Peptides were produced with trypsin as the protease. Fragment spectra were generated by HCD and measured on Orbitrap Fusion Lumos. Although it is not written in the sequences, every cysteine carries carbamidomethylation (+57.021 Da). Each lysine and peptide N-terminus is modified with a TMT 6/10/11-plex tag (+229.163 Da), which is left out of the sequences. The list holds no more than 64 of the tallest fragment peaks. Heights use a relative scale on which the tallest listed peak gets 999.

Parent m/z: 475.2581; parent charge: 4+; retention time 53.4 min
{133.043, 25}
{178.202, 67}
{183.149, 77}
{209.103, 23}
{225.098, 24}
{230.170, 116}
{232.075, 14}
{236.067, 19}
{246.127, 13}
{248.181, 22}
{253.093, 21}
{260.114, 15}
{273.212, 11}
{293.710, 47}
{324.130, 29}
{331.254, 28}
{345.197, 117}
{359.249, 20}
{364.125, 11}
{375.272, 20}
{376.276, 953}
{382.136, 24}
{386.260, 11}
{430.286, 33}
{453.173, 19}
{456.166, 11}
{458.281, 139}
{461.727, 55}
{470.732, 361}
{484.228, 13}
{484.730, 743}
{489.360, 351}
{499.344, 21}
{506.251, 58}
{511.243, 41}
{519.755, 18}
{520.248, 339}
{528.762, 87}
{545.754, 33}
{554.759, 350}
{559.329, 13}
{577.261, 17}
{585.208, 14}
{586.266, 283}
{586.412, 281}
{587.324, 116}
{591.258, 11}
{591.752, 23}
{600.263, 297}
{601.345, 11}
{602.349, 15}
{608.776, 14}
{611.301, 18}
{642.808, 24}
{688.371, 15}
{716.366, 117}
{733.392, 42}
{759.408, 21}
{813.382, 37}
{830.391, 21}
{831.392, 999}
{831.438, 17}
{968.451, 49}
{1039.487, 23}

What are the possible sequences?
1. DLEEDHACIPIK, 99%

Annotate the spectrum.
133.04 = imm. C(cam) | 209.10 = internal HA | 225.10 = internal DH-CO | 230.17 = cleaved tag | 232.08 = internal AC | 253.09 = internal DH | 293.71 = y3²⁺ | 324.13 = internal DHA | 345.20 = b1 | 359.25 = y1-NH3 | 364.13 = internal EDH-H2O | 376.28 = y1 | 382.14 = internal EDH | 430.29 = a2 | 453.17 = internal EDHA | 458.28 = b2 | 484.73 = b6²⁺ | 489.36 = y2 | 511.24 = b7-H2O²⁺ | 520.25 = b7²⁺ | 559.33 = a3 | 586.41 = y3 | 587.32 = b3 | 591.26 = b8-H2O²⁺ | 600.26 = b8²⁺ | 688.37 = a4 | 716.37 = b4 | 813.38 = b5-H2O | 831.39 = b5 | 968.45 = b6 | 1039.49 = b7

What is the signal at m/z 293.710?
mz=293.710; ion=y3²⁺; description=the last 3 residues (PIK), charge 2+

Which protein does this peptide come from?
Elongation factor 2 (Eef2, P58252), residues 560 to 571.